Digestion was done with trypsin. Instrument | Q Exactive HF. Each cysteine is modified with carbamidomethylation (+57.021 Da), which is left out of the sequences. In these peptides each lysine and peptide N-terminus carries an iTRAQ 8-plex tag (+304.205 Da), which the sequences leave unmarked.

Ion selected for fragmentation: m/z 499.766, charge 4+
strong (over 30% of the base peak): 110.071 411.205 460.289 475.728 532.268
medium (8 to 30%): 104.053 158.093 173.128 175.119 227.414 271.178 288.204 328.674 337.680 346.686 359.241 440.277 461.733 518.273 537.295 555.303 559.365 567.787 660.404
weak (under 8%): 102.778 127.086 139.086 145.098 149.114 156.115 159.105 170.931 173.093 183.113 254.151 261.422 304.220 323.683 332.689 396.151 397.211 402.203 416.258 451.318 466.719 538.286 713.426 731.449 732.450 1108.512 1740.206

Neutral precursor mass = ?
1995.035 Da, where the mass equals 4 times (m/z − 1.00728).

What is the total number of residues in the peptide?
The peptide has 15 residues.

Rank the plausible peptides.
YSHEEIAMATVTALR, firm

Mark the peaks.
104.053 is imm. M, 110.071 is imm. H, 145.098 is int. AT-28, 158.093 is y1-17, 173.093 is int. AT, 175.119 is y1, 271.178 is y2-17, 288.204 is y2, 337.680 is b3-18^2, 346.686 is b3^2, 359.241 is y3, 396.151 is int. HEE, 402.203 is b4-18^2, 411.205 is b4^2, 440.277 is a1, 460.289 is y4, 466.719 is b5-18^2, 475.728 is b5^2, 532.268 is b6^2, 537.295 is b2-18, 555.303 is b2, 559.365 is y5, 567.787 is b7^2, 660.404 is y6, 713.426 is y7-18, 731.449 is y7

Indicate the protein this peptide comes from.
Fructose-bisphosphate aldolase (ALDOA, A0A8C2S6R2), residues 325 to 339.

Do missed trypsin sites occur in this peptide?
Count: 0.